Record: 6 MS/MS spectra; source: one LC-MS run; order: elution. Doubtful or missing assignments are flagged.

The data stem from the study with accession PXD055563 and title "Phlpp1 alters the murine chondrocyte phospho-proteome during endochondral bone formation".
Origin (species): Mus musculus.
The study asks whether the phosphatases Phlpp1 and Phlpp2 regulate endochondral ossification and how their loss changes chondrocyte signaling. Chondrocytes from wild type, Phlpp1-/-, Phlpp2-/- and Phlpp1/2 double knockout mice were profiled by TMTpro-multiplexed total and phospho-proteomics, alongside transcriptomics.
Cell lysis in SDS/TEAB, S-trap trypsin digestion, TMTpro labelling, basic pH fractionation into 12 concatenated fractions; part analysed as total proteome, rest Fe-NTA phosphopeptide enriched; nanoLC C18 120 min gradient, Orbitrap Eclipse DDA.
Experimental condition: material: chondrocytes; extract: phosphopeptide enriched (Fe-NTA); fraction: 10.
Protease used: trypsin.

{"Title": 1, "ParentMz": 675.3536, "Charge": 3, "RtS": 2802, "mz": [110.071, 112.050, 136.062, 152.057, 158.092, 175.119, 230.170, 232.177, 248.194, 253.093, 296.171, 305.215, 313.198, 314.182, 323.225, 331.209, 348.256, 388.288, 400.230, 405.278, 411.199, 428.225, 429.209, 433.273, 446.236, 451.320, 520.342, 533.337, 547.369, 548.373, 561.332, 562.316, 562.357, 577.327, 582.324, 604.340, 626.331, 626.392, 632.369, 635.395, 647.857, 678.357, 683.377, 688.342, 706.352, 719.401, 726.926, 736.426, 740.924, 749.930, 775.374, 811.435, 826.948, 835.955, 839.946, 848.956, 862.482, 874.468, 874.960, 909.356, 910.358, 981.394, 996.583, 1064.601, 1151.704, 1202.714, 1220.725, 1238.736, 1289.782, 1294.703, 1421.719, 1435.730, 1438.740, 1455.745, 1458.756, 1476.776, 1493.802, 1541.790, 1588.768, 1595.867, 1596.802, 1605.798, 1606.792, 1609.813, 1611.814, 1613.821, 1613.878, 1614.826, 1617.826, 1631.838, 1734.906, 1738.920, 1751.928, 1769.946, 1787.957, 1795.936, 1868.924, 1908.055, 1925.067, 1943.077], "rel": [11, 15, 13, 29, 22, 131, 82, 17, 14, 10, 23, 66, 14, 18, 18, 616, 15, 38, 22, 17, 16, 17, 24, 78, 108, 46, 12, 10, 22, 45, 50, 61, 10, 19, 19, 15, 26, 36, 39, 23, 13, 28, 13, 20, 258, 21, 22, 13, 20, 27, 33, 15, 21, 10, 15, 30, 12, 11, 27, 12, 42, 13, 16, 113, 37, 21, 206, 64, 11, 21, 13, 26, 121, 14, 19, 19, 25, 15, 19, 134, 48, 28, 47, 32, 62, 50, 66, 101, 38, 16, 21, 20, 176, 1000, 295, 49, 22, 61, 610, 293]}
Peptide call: (+304.21)-QQASK(+304.21)SPY(+79.97)N(+0.98)GVR (confidence 70%)
Peak assignments: 158.092 is y1-NH3, 175.119 is y1, 305.215 is intact tag, 313.198 is y3-H2O, 314.182 is y3-NH3, 331.209 is y3, 405.278 is a1, 428.225 is y4-H2O, 429.209 is y4-NH3, 433.273 is b1, 446.236 is y4, 533.337 is a2, 561.332 is b2, 632.369 is b3, 719.401 is b4, 1151.704 is b5, 1220.725 is b6-H2O, 1238.736 is b6

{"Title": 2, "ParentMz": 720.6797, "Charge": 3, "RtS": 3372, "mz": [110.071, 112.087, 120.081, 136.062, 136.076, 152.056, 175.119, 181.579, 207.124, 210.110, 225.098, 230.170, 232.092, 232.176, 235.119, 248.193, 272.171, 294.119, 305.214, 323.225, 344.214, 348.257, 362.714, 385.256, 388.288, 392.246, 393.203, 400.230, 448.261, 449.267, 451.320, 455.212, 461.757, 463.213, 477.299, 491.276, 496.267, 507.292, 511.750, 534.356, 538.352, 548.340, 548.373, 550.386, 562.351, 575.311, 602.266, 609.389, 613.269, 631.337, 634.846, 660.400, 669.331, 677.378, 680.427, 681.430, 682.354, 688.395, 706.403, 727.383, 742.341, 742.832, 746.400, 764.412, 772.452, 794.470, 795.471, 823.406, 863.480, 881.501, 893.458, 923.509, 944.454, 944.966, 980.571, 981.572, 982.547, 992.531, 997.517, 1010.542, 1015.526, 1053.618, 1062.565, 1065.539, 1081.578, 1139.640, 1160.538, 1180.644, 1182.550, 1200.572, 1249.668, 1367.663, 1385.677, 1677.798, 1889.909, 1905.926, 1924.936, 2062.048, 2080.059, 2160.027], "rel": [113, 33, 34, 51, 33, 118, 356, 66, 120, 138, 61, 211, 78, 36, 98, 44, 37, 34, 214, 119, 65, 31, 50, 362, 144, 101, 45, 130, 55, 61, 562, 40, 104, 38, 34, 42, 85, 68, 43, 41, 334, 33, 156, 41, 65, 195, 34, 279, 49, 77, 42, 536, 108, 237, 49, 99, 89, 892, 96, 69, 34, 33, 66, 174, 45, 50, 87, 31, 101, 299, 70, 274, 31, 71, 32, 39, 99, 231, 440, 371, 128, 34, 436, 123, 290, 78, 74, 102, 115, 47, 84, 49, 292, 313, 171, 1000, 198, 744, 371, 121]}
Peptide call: (+304.21)-SGLDSVSDSGEGRGS(+79.97)PLR (confidence 99%)
Formula: C78[13C]7H144N25[15N]2O36P | Calculated monoisotopic mass: 2159.0180 Da | Intensity explained: 21% | Bonds covered: 9 of 17 | Protein's organism: Mus musculus | Cleavage: one end was not made by the enzyme | Order taken from the database: S7-D8, S9-S15, P16-L17
Peak assignments: 112.087 is imm. R-NH3, 175.119 is y1, 305.214 is intact tag, 362.714 is y7-H3PO4(2+), 385.256 is y3, 392.246 is b1, 449.267 is b2, 534.356 is a3, 562.351 is b3, 677.378 is b4, 746.400 is b5-H2O, 764.412 is b5, 863.480 is b6, 997.517 is y10-H3PO4, 1065.539 is b8, 1385.677 is y14-H3PO4, 1677.798 is b15-H3PO4, 2160.027 is precursor

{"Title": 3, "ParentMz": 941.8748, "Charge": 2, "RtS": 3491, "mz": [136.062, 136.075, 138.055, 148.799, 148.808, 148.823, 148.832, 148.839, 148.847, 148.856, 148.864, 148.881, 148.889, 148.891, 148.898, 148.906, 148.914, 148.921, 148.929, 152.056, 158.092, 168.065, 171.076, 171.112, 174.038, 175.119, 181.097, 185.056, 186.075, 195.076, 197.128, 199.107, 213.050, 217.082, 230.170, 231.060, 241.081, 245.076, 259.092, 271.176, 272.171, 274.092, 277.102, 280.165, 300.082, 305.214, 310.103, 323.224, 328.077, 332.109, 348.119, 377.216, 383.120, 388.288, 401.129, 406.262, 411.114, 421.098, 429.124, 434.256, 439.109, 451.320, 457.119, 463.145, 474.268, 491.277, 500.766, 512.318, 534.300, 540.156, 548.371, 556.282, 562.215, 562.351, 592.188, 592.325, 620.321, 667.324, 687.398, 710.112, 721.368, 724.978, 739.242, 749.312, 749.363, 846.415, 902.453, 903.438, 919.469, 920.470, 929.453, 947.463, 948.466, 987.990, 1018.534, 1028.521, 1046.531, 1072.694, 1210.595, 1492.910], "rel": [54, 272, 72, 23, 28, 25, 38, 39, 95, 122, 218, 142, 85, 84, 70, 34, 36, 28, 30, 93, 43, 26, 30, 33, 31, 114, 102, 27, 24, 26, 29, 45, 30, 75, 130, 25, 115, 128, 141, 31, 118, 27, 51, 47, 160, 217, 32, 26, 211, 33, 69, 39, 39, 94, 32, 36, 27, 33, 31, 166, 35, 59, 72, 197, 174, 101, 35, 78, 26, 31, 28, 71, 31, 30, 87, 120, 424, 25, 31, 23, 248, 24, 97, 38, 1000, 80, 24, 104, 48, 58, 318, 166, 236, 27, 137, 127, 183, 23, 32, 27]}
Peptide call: (+304.21)-EGEEPTVYS(+79.97)DDEE (confidence 98%)
Formula: C69[13C]7H113N14[15N]2O37P | Calculated monoisotopic mass: 1881.7366 Da | Intensity explained: 44% | Bonds covered: 8 of 12 | Protein's organism: Mus musculus | Cleavage: one end was not made by the enzyme | Order taken from the database: Y8-D11
Peak assignments: 136.075 is imm. Y, 259.092 is y2-H2O, 277.102 is y2, 305.214 is intact tag, 406.262 is a1, 434.256 is b1, 491.277 is b2, 592.325 is a3, 620.321 is b3, 721.368 is a4, 739.242 is y6-H3PO4, 749.363 is b4, 846.415 is b5, 919.469 is a6, 929.453 is b6-H2O, 947.463 is b6, 1018.534 is a7, 1028.521 is b7-H2O, 1046.531 is b7

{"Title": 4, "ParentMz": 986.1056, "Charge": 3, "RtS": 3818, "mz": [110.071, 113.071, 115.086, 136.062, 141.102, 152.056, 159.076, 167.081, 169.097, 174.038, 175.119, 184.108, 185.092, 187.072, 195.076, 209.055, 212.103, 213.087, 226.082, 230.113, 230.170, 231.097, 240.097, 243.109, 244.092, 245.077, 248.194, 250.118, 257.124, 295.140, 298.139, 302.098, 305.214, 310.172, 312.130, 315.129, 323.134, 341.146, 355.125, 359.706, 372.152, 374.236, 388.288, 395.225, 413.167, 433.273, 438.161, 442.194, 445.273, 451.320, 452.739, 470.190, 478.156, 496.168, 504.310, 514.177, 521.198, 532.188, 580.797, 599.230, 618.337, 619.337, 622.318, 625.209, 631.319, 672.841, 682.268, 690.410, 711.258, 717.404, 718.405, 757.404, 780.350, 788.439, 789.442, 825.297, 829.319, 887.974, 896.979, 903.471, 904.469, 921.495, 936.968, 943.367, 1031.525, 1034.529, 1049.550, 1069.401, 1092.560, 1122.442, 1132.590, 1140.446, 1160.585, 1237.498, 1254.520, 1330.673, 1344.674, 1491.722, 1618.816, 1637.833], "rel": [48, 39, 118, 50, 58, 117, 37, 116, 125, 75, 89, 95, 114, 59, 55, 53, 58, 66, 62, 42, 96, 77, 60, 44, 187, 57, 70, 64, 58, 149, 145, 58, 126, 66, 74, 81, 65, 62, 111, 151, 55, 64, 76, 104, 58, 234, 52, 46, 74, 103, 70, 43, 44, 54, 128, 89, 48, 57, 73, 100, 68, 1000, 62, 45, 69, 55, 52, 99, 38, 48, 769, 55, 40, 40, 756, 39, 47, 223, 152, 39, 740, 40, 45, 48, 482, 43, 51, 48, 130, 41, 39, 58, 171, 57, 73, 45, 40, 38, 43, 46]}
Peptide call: (+304.21)-QADVADQQTTELPAENGETENQS(+79.97)P (confidence 70%); (+304.21)-QADVADQQTT(+79.97)ELPAENGETENQSP (confidence 10%); (+304.21)-QADVADQQTTELPAENGET(+79.97)ENQSP (confidence 10%)
Too few site-determining ions to place the modification firmly.
Protein's organism: Mus musculus
Peak assignments for the leading candidate: 185.092 is y2-H3PO4, 298.139 is internal PAE, 305.214 is intact tag, 315.129 is internal ADQ, 372.152 is internal DQQ, 433.273 is b1, 504.310 is b2, 619.337 is b3, 690.410 is a4, 718.405 is b4, 789.442 is b5, 904.469 is b6, 1132.590 is a8, 1160.585 is b8, 1254.520 is y12-H3PO4, 1344.674 is b10-H2O, 1491.722 is b11

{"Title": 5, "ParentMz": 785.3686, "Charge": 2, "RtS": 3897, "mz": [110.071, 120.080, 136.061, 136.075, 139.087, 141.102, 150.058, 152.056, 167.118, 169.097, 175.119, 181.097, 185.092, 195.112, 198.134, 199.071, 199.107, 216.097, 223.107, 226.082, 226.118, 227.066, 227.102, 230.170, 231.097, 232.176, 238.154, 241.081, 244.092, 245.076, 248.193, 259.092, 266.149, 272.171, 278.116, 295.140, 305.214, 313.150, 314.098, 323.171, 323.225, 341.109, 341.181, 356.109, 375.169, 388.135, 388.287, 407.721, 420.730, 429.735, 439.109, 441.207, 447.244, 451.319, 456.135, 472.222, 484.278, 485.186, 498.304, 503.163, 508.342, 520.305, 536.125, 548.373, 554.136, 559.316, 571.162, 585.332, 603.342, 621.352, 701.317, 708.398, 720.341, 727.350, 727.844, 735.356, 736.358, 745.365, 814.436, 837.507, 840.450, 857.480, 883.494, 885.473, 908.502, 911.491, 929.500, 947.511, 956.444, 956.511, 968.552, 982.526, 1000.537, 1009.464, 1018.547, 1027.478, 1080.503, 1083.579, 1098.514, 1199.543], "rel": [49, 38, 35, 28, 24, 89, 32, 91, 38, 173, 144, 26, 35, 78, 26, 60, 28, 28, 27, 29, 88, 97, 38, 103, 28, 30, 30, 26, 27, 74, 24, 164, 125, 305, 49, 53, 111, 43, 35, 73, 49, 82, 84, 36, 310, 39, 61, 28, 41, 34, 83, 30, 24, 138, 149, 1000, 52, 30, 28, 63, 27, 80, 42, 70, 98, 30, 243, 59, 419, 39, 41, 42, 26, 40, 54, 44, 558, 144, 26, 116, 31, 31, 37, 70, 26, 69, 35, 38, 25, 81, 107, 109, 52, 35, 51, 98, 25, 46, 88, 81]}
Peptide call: (+304.21)-NTT(+79.97)PTGAAPPAGM (confidence 90%); (+304.21)-NTTPT(+79.97)GAAPPAGM (confidence 10%)
Too few site-determining ions to place the modification firmly.
Formula: C57[13C]7H106N15[15N]2O24PS | Calculated monoisotopic mass: 1568.7230 Da | Intensity explained: 32% | Bonds covered: 8 of 12 | Protein's organism: Mus musculus | Cleavage: one end was not made by the enzyme | Order taken from the database: N1-T2, P4-G6, A11-G12
Peak assignments for the leading candidate: 150.058 is y1, 226.118 is internal PAG, 266.149 is internal APP, 278.116 is y3, 305.214 is intact tag, 323.171 is internal PPAG, 375.169 is y4, 472.222 is y5, 520.305 is b2, 603.342 is b3-H3PO4, 701.317 is b3, 929.500 is b7-H3PO4, 956.444 is b6, 1000.537 is b8-H3PO4, 1009.464 is b7-H2O, 1027.478 is b7, 1080.503 is b8-H2O, 1098.514 is b8

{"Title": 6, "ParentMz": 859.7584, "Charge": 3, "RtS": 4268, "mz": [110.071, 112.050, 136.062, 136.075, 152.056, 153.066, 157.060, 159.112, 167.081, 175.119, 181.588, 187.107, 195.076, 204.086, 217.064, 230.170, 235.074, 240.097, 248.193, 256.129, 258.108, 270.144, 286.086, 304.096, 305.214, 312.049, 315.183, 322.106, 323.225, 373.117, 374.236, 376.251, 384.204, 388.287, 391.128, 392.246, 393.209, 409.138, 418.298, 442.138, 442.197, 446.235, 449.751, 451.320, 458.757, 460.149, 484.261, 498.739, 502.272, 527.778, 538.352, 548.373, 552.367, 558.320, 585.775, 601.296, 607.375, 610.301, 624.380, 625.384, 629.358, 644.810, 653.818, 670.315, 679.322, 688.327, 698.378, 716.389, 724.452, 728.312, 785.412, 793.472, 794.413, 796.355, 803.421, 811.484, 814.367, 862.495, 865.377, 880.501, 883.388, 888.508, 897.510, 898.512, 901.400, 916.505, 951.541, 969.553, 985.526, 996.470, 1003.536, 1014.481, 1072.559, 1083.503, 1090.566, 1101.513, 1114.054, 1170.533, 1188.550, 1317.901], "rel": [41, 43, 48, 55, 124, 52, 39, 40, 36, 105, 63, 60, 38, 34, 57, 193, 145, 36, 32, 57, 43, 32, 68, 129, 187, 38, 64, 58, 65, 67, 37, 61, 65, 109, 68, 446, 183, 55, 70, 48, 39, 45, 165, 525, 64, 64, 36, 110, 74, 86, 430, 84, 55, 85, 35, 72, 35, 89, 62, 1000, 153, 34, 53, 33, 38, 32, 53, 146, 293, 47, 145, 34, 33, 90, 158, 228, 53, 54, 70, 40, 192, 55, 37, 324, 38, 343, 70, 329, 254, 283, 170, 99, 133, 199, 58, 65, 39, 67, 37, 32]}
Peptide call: (+304.21)-SPS(+79.97)ASSLSSM(+15.99)SSVASSVSSK(+304.21) (confidence 95%)
Formula: C90[13C]14H180N23[15N]4O43PS | Calculated monoisotopic mass: 2576.2538 Da | Intensity explained: 61% | Bonds covered: 13 of 19 | Protein's organism: Mus musculus | Order taken from the database: P2-S5, M10-V13
Peak assignments: 159.112 is internal SV-CO, 187.107 is internal SV, 217.064 is internal SM(+15.99)-H2O, 235.074 is internal SM(+15.99), 304.096 is internal SSM(+15.99)-H2O, 305.214 is intact tag, 322.106 is internal SSM(+15.99), 392.246 is b1, 409.138 is internal SSM(+15.99)S, 451.320 is y1, 538.352 is y2, 558.320 is b3-H3PO4, 607.375 is y3-H2O, 625.384 is y3, 629.358 is b4-H3PO4, 716.389 is b5-H3PO4, 724.452 is y4, 793.472 is y5-H2O, 796.355 is b5-H2O, 803.421 is b6-H3PO4, 811.484 is y5, 814.367 is b5, 880.501 is y6-H2O, 883.388 is b6-H2O, 898.512 is y6, 901.400 is b6, 916.505 is b7-H3PO4, 951.541 is y7-H2O, 969.553 is y7, 996.470 is b7-H2O, 1003.536 is b8-H3PO4, 1014.481 is b7, 1083.503 is b8-H2O, 1090.566 is b9-H3PO4, 1101.513 is b8, 1170.533 is b9-H2O, 1188.550 is b9